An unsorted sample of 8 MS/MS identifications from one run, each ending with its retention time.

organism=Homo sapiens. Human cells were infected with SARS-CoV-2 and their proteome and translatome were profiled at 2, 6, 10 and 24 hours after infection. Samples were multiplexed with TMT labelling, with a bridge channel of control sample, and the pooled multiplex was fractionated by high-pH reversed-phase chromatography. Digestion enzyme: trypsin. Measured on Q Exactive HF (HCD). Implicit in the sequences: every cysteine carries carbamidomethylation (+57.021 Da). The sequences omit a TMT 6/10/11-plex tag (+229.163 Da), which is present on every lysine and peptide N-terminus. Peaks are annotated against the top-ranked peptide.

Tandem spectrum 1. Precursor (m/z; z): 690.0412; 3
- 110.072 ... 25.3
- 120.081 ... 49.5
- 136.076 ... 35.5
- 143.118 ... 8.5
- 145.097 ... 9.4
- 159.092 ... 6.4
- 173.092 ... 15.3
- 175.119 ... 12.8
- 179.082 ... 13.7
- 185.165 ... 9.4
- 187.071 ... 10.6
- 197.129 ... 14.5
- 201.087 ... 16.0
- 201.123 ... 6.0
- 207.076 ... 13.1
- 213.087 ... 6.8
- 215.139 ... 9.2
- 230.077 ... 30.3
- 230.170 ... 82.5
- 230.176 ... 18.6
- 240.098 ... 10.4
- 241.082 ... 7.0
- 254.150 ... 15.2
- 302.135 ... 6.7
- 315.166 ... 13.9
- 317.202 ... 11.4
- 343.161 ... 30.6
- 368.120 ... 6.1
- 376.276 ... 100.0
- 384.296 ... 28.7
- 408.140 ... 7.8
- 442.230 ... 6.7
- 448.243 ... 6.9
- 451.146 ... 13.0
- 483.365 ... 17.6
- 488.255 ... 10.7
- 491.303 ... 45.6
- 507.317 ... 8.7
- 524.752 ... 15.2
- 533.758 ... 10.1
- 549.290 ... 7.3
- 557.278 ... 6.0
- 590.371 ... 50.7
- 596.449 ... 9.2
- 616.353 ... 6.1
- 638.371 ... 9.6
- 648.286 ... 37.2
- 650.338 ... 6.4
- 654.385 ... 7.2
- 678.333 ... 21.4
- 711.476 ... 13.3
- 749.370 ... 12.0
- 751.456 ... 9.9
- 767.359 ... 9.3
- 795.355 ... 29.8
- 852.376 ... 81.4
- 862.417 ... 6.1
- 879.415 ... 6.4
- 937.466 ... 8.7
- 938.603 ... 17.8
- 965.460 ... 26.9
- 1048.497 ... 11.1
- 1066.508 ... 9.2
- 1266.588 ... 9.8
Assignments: 376.276 (y1 +K); 491.303 (y2 +D); 590.371 (y3 +V); 488.255 (b2 +EE); 648.286 (b3 +C); 795.355 (b4 +F); 852.376 (b5 +G); 965.460 (b6 +L); 1066.508 (b7 +T); 1266.588 (b9 +AE); 1048.497 (b7-H2O); 767.359 (a4); 937.466 (a6); 302.135 (internal-TAE); 120.081 (immonium F); 230.170 (whole tag)
Interpretation: EECFGLTAELVVDK (near certain, 99%)
RT: 114.6 min

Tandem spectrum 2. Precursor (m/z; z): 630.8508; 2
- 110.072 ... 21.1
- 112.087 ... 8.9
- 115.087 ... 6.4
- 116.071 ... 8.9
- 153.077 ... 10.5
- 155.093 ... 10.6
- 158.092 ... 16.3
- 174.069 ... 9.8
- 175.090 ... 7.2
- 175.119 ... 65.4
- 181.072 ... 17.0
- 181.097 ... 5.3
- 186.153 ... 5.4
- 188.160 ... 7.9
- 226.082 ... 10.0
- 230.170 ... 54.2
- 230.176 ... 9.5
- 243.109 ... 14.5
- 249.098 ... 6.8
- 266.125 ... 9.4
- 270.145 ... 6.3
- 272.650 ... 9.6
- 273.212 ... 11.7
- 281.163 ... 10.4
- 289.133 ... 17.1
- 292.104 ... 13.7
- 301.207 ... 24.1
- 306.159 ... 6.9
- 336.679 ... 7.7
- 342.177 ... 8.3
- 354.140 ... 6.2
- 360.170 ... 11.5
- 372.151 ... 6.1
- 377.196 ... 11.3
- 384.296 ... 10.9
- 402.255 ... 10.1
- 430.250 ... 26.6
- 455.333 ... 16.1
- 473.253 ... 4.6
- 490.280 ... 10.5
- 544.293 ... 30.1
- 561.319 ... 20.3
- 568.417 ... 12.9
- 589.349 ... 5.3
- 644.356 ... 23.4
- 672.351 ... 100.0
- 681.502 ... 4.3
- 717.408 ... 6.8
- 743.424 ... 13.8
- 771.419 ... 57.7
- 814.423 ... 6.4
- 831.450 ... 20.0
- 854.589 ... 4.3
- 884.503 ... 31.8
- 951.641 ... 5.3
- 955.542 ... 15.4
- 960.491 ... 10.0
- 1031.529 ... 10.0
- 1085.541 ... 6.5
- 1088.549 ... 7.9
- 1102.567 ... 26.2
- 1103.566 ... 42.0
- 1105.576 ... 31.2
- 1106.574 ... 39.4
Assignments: 175.119 (y1 +R); 306.159 (y2 +M); 377.196 (y3 +A); 490.280 (y4 +L); 589.349 (y5 +V); 717.408 (y6 +Q); 831.450 (y7 +N); 960.491 (y8 +E); 301.207 (b1 +A); 430.250 (b2 +E); 544.293 (b3 +N); 672.351 (b4 +Q); 771.419 (b5 +V); 884.503 (b6 +L); 955.542 (b7 +A); 158.092 (y1-NH3); 289.133 (y2-NH3); 360.170 (y3-NH3); 473.253 (y4-NH3); 814.423 (y7-NH3); 273.212 (a1); 402.255 (a2); 644.356 (a4); 743.424 (a5); 243.109 (internal-NQ); 342.177 (internal-NQV); 354.140 (internal-ENQ-H2O); 372.151 (internal-ENQ); 112.087 (immonium R-NH3); 230.170 (whole tag)
Interpretation: AENQVLAMR (near certain, 99%)
RT: 40.7 min

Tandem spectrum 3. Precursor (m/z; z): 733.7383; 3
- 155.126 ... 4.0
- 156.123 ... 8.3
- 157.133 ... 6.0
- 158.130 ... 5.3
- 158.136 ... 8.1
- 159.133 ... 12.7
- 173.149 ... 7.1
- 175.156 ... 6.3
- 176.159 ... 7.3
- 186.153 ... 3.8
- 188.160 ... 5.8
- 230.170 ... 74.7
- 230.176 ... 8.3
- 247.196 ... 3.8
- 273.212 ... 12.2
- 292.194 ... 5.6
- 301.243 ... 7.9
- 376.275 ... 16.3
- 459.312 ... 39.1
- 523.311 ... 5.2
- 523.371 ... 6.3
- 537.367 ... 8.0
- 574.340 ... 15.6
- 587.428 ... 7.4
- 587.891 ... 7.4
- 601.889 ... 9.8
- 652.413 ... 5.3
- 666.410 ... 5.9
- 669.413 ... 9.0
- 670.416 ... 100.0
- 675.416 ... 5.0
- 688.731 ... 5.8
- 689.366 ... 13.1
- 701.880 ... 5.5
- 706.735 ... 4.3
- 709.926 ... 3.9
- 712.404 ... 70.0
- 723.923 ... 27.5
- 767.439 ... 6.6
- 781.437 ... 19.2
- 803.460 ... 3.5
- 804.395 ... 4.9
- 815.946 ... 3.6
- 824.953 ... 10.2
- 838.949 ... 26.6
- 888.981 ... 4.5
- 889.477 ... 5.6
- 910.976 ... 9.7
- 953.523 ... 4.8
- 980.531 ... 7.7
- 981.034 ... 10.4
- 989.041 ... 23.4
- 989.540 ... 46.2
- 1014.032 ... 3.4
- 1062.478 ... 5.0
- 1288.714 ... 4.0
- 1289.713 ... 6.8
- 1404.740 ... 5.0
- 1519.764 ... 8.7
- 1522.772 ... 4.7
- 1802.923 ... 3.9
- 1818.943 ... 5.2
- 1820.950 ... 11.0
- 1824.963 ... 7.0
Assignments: 376.275 (y1 +K); 523.311 (y2 +M[Oxidation]); 587.428 (b1 +K); 537.367 (b3²⁺ +KE); 601.889 (b4²⁺ +E); 666.410 (b5²⁺ +E); 723.923 (b6²⁺ +D); 781.437 (b7²⁺ +D); 838.949 (b8²⁺ +D); 459.312 (y2-CH4SO); 574.340 (y3-CH4SO); 689.366 (y4-CH4SO); 804.395 (y5-CH4SO); 1062.478 (y7-CH4SO); 712.404 (parent-CH4SO³⁺); 230.170 (whole tag)
Interpretation: KKEEEDDDM[Oxidation]K (near certain, 99%)
RT: 15.4 min

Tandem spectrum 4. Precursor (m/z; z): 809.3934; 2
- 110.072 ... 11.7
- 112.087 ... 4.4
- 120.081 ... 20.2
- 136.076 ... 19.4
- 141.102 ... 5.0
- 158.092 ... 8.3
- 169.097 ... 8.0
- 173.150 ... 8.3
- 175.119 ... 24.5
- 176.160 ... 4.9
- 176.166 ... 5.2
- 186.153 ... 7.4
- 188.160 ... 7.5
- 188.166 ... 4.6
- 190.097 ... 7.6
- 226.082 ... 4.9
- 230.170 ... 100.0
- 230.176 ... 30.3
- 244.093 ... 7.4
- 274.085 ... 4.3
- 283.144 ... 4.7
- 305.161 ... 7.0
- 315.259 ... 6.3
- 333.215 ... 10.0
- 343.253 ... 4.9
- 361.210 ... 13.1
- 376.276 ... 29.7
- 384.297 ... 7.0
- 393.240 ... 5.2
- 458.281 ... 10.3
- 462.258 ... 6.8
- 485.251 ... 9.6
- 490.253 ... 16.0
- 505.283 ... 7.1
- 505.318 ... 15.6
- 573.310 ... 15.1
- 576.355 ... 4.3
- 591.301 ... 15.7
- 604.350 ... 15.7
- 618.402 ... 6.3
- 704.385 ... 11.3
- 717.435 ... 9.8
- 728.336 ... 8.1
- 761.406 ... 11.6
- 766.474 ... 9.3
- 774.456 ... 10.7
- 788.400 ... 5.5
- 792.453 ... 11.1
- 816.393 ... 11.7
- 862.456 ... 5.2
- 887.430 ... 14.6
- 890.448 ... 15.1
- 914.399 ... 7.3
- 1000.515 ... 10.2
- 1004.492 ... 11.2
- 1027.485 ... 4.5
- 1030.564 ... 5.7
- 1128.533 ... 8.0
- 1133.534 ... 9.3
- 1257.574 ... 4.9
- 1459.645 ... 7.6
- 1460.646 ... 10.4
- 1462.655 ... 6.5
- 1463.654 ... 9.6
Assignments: 175.119 (y1 +R); 485.251 (y3 +YF); 728.336 (y5 +NE); 914.399 (y7 +GE); 1027.485 (y8 +L); 1128.533 (y9 +T); 1257.574 (y10 +E); 361.210 (b1 +M); 490.253 (b2 +E); 591.301 (b3 +T); 704.385 (b4 +L); 761.406 (b5 +G); 890.448 (b6 +E); 1004.492 (b7 +N); 1133.534 (b8 +E); 158.092 (y1-NH3); 305.161 (y2-NH3); 333.215 (a1); 462.258 (a2); 862.456 (a6); 112.087 (immonium R-NH3); 120.081 (immonium F); 136.076 (immonium Y); 230.170 (whole tag)
Interpretation: METLGENEYFR (near certain, 99%)
RT: 73.9 min

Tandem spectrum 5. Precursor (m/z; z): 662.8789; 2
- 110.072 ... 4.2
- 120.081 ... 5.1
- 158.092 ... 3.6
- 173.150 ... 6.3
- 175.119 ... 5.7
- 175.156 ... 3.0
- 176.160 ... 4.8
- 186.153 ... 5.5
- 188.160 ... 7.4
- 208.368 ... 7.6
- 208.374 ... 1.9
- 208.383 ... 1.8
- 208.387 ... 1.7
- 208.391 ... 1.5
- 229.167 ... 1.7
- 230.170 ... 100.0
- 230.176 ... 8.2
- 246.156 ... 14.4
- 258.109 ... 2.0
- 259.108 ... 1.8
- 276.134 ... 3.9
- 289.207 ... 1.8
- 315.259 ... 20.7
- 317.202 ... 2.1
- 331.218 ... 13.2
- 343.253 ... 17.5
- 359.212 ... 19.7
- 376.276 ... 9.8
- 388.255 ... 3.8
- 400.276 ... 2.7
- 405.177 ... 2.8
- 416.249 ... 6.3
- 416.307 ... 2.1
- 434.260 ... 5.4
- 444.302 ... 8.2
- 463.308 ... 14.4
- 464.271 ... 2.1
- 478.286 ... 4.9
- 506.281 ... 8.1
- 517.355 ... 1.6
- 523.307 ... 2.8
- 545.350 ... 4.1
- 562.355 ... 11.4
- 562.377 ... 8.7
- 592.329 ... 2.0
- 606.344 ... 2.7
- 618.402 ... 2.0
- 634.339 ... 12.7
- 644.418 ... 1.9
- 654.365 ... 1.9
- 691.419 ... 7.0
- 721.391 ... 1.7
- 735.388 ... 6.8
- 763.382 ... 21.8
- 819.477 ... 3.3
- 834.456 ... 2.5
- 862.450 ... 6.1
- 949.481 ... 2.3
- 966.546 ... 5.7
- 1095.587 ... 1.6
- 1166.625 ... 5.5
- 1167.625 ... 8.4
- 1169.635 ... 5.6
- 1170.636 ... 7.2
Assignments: 376.276 (y1 +K); 463.308 (y2 +S); 562.377 (y3 +V); 691.419 (y4 +E); 819.477 (y5 +Q); 966.546 (y6 +F); 359.212 (b1 +E); 506.281 (b2 +F); 634.339 (b3 +Q); 763.382 (b4 +E); 862.450 (b5 +V); 949.481 (b6 +S); 545.350 (y3-NH3); 331.218 (a1); 478.286 (a2); 606.344 (a3); 735.388 (a4); 834.456 (a5); 654.365 (parent-NH3²⁺); 405.177 (internal-FQE); 120.081 (immonium F); 230.170 (whole tag)
Interpretation: EFQEVSK (near certain, 99%)
RT: 42.3 min

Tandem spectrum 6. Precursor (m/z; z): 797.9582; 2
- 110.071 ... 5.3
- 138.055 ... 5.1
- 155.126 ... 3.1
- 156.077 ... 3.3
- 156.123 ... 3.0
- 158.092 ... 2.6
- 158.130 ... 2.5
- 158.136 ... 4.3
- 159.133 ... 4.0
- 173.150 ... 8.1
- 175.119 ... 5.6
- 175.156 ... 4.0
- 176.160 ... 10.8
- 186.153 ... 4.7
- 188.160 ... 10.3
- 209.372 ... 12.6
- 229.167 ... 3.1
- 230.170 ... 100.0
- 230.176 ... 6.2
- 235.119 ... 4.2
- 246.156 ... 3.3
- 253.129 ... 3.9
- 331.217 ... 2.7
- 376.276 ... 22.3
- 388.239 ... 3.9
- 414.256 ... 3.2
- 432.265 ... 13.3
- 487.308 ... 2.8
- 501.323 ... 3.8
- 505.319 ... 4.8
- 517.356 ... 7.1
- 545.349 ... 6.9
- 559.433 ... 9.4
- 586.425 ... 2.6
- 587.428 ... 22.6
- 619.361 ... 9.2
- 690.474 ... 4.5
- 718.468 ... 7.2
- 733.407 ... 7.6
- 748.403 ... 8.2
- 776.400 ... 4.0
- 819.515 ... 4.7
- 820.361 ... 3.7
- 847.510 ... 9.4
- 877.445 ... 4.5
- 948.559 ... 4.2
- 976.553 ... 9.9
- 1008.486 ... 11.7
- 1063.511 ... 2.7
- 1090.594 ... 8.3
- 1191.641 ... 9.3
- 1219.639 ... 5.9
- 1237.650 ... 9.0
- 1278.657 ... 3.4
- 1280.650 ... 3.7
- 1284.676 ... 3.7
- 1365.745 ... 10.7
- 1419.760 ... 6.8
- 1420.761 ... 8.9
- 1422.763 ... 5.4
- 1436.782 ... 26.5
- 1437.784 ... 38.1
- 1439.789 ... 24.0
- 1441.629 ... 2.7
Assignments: 376.276 (y1 +K); 505.319 (y2 +E); 619.361 (y3 +N); 748.403 (y4 +E); 877.445 (y5 +E); 1008.486 (y6 +M); 587.428 (b1 +K); 718.468 (b2 +M); 847.510 (b3 +E); 976.553 (b4 +E); 1090.594 (b5 +N); 1219.639 (b6 +E); 487.308 (y2-H2O); 559.433 (a1); 690.474 (a2); 819.515 (a3); 948.559 (a4); 1191.641 (a6); 230.170 (whole tag)
Interpretation: KMEENEK (near certain, 99%)
RT: 17.6 min

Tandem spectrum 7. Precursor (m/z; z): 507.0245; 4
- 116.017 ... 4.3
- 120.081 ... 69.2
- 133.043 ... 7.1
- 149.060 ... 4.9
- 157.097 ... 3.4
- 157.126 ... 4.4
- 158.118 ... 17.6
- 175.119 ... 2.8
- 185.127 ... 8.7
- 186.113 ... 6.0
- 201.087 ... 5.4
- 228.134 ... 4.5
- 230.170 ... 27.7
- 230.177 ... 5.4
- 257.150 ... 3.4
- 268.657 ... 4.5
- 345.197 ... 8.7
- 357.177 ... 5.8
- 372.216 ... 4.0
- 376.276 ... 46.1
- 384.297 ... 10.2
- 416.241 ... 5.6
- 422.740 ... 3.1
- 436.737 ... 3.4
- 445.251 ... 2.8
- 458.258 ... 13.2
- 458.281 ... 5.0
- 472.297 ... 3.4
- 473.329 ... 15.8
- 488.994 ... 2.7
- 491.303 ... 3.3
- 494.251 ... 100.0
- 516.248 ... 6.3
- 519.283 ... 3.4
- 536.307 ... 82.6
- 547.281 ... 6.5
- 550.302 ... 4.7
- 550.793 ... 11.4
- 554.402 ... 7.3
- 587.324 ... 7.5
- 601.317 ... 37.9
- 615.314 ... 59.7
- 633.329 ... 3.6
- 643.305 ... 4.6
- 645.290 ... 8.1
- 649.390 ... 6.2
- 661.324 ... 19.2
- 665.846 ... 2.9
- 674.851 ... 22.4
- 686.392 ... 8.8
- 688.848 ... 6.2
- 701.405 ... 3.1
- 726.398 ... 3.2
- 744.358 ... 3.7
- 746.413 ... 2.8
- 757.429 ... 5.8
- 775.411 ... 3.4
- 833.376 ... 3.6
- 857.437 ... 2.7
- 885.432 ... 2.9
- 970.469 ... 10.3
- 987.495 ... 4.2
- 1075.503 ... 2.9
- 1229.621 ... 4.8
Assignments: 376.276 (y1 +K); 536.307 (y2 +C); 268.657 (y2²⁺); 649.390 (y3 +I); 345.197 (b1 +D); 458.281 (b2 +I); 587.324 (b3 +E); 372.216 (b4²⁺ +R); 436.737 (b5²⁺ +E); 987.495 (b6 +D); 494.251 (b6²⁺); 550.793 (b7²⁺ +I); 1229.621 (b8 +E); 615.314 (b8²⁺); 688.848 (b9²⁺ +F); 519.283 (y2-NH3); 726.398 (b4-NH3); 970.469 (b6-NH3); 120.081 (immonium F); 133.043 (immonium C(cam)); 230.170 (whole tag)
Interpretation: DIEREDIEFICK (near certain, 99%)
RT: 81.6 min

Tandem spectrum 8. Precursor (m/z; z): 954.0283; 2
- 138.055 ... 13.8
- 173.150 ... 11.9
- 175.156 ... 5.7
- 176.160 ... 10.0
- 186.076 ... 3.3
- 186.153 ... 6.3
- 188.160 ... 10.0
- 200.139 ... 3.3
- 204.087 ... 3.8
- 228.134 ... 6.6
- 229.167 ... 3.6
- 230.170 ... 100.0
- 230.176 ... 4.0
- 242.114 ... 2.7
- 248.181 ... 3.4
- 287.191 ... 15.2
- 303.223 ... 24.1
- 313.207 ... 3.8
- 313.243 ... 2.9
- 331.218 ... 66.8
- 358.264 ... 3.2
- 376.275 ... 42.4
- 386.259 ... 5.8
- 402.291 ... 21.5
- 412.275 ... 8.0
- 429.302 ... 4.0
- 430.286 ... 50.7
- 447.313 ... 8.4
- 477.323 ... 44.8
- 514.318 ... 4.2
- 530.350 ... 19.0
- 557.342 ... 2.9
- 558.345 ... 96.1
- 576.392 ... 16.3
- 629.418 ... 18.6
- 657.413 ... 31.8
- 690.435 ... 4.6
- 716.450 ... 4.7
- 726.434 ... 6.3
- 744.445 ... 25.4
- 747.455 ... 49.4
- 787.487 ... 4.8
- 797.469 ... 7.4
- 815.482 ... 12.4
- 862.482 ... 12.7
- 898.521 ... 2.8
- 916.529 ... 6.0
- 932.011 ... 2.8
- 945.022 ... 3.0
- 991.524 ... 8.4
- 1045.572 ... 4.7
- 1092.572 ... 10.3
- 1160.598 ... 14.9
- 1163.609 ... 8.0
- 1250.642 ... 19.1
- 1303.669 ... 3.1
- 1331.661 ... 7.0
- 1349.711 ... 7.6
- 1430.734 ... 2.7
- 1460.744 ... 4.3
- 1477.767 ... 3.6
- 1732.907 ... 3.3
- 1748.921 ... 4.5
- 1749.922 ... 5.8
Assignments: 376.275 (y1 +K); 477.323 (y2 +T); 576.392 (y3 +V); 690.435 (y4 +N); 747.455 (y5 +G); 862.482 (y6 +D); 991.524 (y7 +E); 1092.572 (y8 +T); 1163.609 (y9 +A); 1250.642 (y10 +S); 1349.711 (y11 +V); 1477.767 (y12 +Q); 331.218 (b1 +T); 430.286 (b2 +V); 558.345 (b3 +Q); 657.413 (b4 +V); 744.445 (b5 +S); 815.482 (b6 +A); 916.529 (b7 +T); 1045.572 (b8 +E); 1160.598 (b9 +D); 1331.661 (b11 +GN); 1430.734 (b12 +V); 358.264 (y1-H2O); 1460.744 (y12-NH3); 412.275 (b2-H2O); 726.434 (b5-H2O); 797.469 (b6-H2O); 898.521 (b7-H2O); 303.223 (a1); 402.291 (a2); 530.350 (a3); 629.418 (a4); 716.450 (a5); 787.487 (a6); 1303.669 (a11); 945.022 (parent-H2O²⁺); 200.139 (internal-VQ-CO); 228.134 (internal-VQ); 230.170 (whole tag)
Interpretation: TVQVSATEDGNVTK (near certain, 99%)
RT: 46.3 min